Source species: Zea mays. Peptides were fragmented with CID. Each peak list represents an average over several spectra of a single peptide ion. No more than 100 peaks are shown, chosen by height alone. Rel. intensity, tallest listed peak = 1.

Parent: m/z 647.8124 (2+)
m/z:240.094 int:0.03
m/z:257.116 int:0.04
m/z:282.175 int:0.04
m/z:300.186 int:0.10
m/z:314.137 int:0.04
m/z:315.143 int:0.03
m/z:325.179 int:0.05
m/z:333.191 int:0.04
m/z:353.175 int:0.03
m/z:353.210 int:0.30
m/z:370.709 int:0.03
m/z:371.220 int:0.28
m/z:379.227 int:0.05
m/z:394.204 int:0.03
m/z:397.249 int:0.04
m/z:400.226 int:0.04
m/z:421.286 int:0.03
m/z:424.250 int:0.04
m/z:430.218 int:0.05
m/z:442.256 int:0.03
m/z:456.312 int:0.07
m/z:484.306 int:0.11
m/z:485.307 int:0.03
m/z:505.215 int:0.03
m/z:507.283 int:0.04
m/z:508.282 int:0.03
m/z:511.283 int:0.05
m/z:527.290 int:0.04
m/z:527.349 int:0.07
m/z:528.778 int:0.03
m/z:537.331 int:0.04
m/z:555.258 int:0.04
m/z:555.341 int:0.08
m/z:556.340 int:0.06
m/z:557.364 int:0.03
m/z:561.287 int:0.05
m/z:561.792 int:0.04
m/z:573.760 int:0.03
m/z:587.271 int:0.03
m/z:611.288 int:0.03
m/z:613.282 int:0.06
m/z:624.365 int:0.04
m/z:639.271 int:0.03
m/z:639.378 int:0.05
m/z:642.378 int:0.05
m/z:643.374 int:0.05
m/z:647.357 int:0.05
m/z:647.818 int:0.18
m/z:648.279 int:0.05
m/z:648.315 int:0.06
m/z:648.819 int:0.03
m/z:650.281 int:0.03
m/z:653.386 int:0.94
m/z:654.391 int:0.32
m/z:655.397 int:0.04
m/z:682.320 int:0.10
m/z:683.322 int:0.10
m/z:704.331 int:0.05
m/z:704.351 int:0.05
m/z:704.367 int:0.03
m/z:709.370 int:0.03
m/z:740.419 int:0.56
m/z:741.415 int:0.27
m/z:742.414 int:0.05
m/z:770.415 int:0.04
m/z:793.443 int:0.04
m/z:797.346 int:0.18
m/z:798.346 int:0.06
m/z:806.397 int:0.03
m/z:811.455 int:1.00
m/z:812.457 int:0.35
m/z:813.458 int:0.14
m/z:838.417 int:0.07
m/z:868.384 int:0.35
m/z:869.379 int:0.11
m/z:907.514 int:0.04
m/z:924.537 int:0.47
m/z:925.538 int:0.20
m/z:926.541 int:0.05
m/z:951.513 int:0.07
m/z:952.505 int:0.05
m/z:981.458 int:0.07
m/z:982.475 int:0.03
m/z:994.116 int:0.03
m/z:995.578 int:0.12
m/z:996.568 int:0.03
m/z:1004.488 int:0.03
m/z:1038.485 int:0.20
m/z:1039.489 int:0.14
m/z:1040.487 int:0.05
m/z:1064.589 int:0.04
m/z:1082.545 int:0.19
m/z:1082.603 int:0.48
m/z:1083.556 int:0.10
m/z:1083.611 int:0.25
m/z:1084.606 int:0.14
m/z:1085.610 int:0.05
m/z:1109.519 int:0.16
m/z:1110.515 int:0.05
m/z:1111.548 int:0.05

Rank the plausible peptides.
NAAGLADASYWR (prob. 0.99)

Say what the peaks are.
240.094,b3-NH3+
257.116,b3+
314.137,b4+
555.258,y10++
611.288,y4+
613.282,b7+
682.320,y5+
797.346,y6+
798.346,y6+ 13C
868.384,y7+
869.379,y7+ 13C
981.458,y8+
982.475,y8+ 13C
1038.485,y9+
1039.489,y9+ 13C
1040.487,y9+ 13C2
1109.519,y10+
1110.515,y10+ 13C

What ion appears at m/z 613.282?
That's b7+ at m/z 613.282, in other words the first 7 residues (NAAGLAD), charge 1+.

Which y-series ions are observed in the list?
y4, y5, y6, y7, y8, y9 and y10.

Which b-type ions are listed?
b3, b4 and b7.